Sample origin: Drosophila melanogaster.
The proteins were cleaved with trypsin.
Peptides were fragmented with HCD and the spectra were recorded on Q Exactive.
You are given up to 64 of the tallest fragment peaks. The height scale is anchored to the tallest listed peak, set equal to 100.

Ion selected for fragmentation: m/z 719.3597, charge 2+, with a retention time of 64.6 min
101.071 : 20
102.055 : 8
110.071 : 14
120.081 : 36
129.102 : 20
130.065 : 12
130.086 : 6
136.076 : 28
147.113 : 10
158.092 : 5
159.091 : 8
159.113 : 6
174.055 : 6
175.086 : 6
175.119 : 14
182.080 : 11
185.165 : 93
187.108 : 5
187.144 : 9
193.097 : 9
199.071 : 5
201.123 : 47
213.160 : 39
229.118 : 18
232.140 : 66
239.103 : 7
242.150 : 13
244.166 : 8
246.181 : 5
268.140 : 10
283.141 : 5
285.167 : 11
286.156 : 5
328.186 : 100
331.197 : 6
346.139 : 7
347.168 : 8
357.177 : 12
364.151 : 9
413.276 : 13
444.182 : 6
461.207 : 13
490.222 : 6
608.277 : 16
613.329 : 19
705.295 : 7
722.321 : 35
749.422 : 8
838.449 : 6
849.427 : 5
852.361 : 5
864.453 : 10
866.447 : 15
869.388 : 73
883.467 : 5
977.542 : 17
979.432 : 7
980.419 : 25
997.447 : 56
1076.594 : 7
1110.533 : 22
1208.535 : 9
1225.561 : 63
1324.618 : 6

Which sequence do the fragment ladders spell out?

Taking the precursor at m/z 719.3597 with its charge of 2+, we get a neutral mass of 1436.705 Da.

For the y series, read from the C-terminus and start from water plus a proton (19.018):
y1 175.119: +156.101 = R
y2 232.140: +57.021 = G
y3 347.168: +115.028 = D
y4 461.207: +114.039 = N
y5 608.277: +147.070 = F
y6 722.321: +114.044 = N
y7 869.388: +147.067 = F
y8 997.447: +128.059 = Q
y9 1110.533: +113.086 = L/I
y10 1225.561: +115.028 = D
y11 1324.618: +99.057 = V
Delta mass, final y ion to intact peptide (MH+): 113.09 = L/I

Reading the b ions from the N-terminus, with a proton (1.007) as the start:
b2 213.160: +212.153 = maybe L/I + V; order not shown
b3 328.186: +115.026 = D

Answer: the peptide is IVDIQFNFNDGR, with calculated mass 1436.705 Da. The mass differences alone cannot distinguish L from I.

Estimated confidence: 0.85
Competing matches: VLDIQFNFNDGR, 0.15
Assignments (best match):
m/z 175.119: y1
m/z 232.140: y2
m/z 347.168: y3
m/z 461.207: y4
m/z 608.277: y5
m/z 722.321: y6
m/z 869.388: y7
m/z 997.447: y8
m/z 1110.533: y9
m/z 1225.561: y10
m/z 1324.618: y11
m/z 213.160: b2
m/z 328.186: b3
m/z 158.092: y1-17
m/z 444.182: y4-17
m/z 705.295: y6-17
m/z 852.361: y7-17
m/z 979.432: y8-18
m/z 980.419: y8-17
m/z 490.222: y8-18^2
m/z 1208.535: y10-17
m/z 185.165: a2
m/z 201.123: int DI-28
m/z 229.118: int DI
m/z 242.150: int IQ
m/z 357.177: int DIQ
m/z 101.071: Imm-Q
m/z 120.081: Imm-F